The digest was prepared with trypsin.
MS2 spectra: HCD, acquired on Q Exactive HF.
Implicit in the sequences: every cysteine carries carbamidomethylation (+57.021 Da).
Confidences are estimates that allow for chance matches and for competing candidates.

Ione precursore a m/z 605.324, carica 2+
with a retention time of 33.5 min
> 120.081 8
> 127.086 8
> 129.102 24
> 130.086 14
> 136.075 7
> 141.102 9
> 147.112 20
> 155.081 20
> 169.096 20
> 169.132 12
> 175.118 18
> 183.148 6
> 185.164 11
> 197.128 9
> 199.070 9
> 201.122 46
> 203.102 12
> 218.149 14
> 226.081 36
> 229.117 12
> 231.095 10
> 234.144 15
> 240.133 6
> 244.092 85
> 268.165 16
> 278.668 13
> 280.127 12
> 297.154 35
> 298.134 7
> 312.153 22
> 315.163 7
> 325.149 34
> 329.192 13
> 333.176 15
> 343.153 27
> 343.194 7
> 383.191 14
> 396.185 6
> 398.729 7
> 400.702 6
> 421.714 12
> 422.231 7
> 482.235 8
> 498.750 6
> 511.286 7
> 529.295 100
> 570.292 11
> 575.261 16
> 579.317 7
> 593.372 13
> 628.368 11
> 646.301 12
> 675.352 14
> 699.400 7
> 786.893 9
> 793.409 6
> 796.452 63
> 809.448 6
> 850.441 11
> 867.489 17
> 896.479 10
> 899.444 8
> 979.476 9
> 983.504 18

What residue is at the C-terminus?
Lysine [K].

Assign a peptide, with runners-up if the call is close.
ENVAPAVPVDAK, probability 0.99

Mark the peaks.
y1-H2O = 129.102 | y1-NH3 = 130.086 | int AP-CO = 141.102 | y1 = 147.112 | int AP = 169.096 | int VP-CO = 169.132 | int VP = 197.128 | y2-NH3 = 201.122 | y2 = 218.149 | b2-H2O = 226.081 | int APA = 240.133 | b2 = 244.092 | int VAP = 268.165 | int PVD = 312.153 | a3 = 315.163 | b3-H2O = 325.149 | y3 = 333.176 | int PVDA = 383.191 | b4-H2O = 396.185 | y8^2+ = 398.729 | y5-H2O = 511.286 | y5 = 529.295 | y6 = 628.368 | y7 = 699.400 | y8 = 796.452 | y9 = 867.489

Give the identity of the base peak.
Assignment for m/z 529.295: y5, i.e. the last 5 residues (PVDAK), charge 1+.